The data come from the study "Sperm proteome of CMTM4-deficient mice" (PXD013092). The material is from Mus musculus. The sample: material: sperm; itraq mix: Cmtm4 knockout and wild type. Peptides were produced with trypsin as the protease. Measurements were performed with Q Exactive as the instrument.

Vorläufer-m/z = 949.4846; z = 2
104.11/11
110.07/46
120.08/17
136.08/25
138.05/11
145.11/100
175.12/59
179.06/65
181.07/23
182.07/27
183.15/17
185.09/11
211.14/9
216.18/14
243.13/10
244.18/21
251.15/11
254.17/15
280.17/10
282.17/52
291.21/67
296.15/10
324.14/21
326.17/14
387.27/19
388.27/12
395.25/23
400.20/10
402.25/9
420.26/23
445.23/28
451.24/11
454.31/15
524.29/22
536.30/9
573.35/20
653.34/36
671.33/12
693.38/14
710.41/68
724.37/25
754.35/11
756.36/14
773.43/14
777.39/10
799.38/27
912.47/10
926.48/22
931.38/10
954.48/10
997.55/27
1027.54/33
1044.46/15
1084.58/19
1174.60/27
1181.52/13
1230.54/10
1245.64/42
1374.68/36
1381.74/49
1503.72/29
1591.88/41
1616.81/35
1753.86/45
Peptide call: [iTRAQ4plex]-HLEEAFTSEHWLVR, probability 0.99
Modified residues: an iTRAQ 4-plex tag on the N-terminus; Chemical formula: C84[13C]3H128N23[15N]O24; Monoisotopic mass: 1896.9604 Da; Matched intensity: 52%; From protein: Dolichyl-diphosphooligosaccharide--protein glycosyltransferase subunit STT3B (Stt3b, Q3TDQ1); Neutral mass: 1896.955 Da; Order taken from the database: S8-E9, L12-V13
Annotation: 175.12: y1 | 387.27: y3 | 573.35: y4 | 710.41: y5 | 926.48: y7 | 1027.54: y8 | 1174.60: y9 | 1245.64: y10 | 1374.68: y11 | 1503.72: y12 | 1616.81: y13 | 282.17: b1 | 395.25: b2 | 524.29: b3 | 653.34: b4 | 724.37: b5 | 756.36: b11^2+ | 693.38: y5-NH3 | 954.48: b7-H2O | 254.17: a1 | 243.13: internal LE | 296.15: internal HW-CO | 324.14: internal HW | 536.30: internal HWLV | 110.07: imm H | 120.08: imm F | 145.11: whole tag